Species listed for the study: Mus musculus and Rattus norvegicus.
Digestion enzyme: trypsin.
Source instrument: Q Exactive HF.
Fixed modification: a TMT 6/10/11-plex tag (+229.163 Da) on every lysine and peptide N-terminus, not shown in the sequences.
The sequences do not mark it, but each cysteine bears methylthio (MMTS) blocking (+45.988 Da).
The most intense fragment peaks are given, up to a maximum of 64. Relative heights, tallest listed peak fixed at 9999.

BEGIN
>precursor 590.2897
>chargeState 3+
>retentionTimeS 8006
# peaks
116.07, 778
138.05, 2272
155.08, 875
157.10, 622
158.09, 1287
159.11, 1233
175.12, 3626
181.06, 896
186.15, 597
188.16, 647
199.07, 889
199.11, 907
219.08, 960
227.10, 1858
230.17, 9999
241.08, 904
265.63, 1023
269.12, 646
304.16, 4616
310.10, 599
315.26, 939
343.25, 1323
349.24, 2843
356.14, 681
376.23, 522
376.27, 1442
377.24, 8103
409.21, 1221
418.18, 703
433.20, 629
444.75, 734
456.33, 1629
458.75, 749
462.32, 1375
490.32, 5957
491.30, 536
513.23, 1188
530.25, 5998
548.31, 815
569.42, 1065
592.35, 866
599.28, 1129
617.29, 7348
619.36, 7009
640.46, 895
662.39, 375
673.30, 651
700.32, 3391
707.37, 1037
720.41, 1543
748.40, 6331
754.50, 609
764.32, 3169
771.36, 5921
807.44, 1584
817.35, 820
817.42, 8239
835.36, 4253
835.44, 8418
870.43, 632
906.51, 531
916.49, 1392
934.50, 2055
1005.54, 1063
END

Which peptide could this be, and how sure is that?
FLEESVAM(+15.99)SPEER
Confidence: secure

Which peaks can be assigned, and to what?
y1 175.12; y2 304.16; y3 433.20; y4 530.25; y4++ 265.63; y5 617.29; y6 764.32; y7 835.36; y7++ 418.18; b1 377.24; b2 490.32; b3 619.36; b4 748.40; b5 835.44; b6 934.50; b7 1005.54; y1-NH3 158.09; y4-NH3 513.23; y5-H2O 599.28; y6-CH4SO 700.32; y7-CH4SO 771.36; y7-H2O 817.35; y8-CH4SO 870.43; b5-H2O 817.42; b6-H2O 916.49; a1 349.24; a2 462.32; a4 720.41; a5 807.44; a6 906.51; internal PE-CO 199.11; internal AM(+15.99) 219.08; internal PE 227.10; internal PEE 356.14; tag ion 230.17

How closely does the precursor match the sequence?
Calculation gives m/z 590.2923, hence an error of -4.5 ppm.

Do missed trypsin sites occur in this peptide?
No site was missed.

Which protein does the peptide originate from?
Ubiquitin carboxyl-terminal hydrolase isozyme L3 (Uchl3, Q91Y78, Rattus norvegicus), residues 122 to 134.

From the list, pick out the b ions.
b1, b2, b3, b4, b5, b6 and b7.